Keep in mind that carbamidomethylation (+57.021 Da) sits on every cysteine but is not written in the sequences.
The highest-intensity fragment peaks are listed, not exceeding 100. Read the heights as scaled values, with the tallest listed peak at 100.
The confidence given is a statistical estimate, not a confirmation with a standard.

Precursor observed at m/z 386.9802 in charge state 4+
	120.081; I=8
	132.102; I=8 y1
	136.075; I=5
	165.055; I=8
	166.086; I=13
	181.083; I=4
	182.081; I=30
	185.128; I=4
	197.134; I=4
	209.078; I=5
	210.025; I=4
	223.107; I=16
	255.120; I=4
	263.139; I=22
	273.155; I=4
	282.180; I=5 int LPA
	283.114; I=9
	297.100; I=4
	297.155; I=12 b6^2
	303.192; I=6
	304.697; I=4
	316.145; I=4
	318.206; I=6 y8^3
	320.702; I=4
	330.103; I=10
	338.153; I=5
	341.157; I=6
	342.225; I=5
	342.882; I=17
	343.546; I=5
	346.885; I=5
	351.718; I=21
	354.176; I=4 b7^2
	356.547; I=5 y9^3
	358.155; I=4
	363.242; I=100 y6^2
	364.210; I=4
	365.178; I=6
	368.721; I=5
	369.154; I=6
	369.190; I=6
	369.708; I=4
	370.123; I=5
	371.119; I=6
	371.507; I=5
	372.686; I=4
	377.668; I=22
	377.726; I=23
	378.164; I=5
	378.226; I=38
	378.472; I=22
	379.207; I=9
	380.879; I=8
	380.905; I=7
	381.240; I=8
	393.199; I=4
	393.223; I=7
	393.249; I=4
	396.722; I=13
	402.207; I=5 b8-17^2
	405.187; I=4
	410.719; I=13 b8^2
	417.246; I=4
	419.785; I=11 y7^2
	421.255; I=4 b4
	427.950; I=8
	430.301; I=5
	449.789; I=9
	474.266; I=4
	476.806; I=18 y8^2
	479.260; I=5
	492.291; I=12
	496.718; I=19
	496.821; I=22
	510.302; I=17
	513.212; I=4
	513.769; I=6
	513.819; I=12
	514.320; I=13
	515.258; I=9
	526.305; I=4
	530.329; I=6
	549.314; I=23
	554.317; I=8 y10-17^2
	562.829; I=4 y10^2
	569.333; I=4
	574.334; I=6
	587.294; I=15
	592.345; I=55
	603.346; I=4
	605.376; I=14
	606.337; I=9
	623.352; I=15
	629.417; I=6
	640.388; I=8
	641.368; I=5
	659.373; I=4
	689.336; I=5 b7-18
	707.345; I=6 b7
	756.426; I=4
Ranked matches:
1. LHVAGDNLPARRLL: 90%
Chemical formula: C68H117N23O18 | Monoisotopic mass: 1543.8947 Da | Mass error: -1.9 ppm | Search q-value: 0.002 | Measured neutral mass: 1543.892 Da | Residues whose order the peaks leave open: L1-A4, P9-L13

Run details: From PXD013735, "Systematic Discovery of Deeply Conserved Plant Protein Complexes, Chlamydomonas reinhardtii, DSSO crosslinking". Organism of origin: Chlamydomonas reinhardtii. Sample details: run type: fraction series; strain: UTEX 90; material: whole-cell native extract; treatment: DSSO crosslinking (0.5 mM, 1 hour); extract: size exclusion chromatography fraction of native extract; fraction: SEC fraction 16. Digestion: chymotrypsin. Mass spectrometer: Orbitrap Fusion Lumos. Fragmentation method: CID.